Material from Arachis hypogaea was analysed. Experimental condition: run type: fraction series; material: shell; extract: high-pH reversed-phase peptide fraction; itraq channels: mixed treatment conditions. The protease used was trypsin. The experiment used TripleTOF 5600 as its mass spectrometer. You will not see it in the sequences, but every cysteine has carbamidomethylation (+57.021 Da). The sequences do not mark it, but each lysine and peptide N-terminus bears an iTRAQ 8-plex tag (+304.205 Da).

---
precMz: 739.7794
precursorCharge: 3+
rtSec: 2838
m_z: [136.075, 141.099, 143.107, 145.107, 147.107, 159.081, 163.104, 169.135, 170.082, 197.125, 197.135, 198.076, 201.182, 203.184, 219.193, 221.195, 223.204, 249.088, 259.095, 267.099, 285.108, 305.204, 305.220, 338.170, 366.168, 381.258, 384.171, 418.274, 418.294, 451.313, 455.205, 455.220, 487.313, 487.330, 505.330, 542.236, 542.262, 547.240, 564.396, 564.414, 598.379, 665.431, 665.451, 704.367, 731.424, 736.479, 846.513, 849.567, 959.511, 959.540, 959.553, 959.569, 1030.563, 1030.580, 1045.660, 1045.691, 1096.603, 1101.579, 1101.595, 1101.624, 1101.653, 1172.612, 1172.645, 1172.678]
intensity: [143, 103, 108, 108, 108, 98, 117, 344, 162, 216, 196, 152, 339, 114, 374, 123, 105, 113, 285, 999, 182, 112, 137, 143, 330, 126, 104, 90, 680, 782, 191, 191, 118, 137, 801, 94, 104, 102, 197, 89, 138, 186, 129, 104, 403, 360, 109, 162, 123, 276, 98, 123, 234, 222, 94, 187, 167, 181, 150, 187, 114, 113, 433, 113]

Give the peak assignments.
b2 505.330, y1 451.313, b1 418.294, b9 1172.645, b4 731.424, y4 736.479, b6 959.540, b7 1030.580, y2 564.396, y7 1045.691, y5 849.567, b8 1101.595, y3 665.451, b2-H2O 487.313

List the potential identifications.
- LSPELDAAAPVLATLK | very strong, 99%

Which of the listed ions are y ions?
y1, y2, y3, y4, y5 and y7.